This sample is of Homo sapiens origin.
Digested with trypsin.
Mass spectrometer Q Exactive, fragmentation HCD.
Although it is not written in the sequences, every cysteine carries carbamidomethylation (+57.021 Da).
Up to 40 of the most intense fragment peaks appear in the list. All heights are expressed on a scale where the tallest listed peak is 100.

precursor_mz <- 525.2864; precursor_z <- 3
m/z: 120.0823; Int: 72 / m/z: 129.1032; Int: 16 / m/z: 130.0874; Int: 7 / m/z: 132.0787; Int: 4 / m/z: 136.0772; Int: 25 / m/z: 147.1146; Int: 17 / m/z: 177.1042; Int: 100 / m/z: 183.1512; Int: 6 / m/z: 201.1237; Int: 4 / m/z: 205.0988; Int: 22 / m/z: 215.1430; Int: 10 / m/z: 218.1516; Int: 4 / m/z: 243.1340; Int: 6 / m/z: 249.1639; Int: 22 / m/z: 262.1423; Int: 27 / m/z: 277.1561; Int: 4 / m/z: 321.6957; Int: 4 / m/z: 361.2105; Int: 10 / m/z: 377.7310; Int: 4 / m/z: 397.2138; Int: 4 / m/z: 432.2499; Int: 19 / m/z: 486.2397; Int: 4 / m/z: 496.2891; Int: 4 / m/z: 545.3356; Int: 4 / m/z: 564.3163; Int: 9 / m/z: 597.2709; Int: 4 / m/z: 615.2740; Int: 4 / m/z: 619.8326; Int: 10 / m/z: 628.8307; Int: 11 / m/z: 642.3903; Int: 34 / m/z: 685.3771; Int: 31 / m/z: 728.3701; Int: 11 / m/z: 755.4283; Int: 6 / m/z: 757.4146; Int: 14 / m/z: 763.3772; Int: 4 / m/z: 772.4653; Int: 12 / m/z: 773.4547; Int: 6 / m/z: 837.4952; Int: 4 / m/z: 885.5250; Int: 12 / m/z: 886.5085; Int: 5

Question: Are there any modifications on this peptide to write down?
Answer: None to report.

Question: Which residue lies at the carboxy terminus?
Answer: It is lysine (K).

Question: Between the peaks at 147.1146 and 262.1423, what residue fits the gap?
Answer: The gap is 115.0277, which matches aspartate (D), residue mass 115.0269.

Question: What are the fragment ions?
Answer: y1 147.1146, y2 262.1423, y3 361.2105, y4 432.2499, y5 545.3356, y6 642.3903, y6²⁺ 321.6957, y7 757.4146, y8 885.5250, y10²⁺ 564.3163, y11²⁺ 628.8307, y12²⁺ 685.3771, b2 205.0988, y1-H2O 129.1032, y1-NH3 130.0874, y11-H2O²⁺ 619.8326, a2 177.1042, int LE-CO 215.1430, int LE 243.1340, int DPLA 397.2138, imm F 120.0823

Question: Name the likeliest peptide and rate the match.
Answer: GFLENQKDPLAVDK
Estimated probability: 99%

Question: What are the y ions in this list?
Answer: y1, y2, y3, y4, y5, y6, y7, y8, y10, y11 and y12.

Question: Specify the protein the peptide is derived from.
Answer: Protein S100-A10 (S100A10, P60903), residues 41 to 54.

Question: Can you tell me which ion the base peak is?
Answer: What appears at m/z 177.1042 is a2, namely the first 2 residues (GF), charge 1+, minus CO.

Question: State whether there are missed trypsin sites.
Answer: Yes, 1: after K7.